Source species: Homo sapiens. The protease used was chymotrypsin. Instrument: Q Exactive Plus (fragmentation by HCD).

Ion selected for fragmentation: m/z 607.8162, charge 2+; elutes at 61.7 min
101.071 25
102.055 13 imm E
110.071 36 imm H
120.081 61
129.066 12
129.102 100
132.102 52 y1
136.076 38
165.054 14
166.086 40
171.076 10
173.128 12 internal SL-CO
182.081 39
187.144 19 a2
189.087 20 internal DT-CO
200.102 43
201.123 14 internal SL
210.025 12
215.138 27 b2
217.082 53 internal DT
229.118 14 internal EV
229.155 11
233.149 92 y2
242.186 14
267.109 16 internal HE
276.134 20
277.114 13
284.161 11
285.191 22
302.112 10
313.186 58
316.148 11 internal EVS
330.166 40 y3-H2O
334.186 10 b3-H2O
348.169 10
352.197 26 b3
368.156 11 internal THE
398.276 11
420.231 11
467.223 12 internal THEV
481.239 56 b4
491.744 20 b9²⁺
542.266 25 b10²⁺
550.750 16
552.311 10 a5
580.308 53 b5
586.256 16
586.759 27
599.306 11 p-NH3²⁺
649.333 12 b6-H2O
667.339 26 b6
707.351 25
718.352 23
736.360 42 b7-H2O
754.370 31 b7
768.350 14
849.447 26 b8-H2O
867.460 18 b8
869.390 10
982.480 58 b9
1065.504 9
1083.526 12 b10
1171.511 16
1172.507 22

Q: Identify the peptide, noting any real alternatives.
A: ITHEVSSLDTL (prob. 0.99)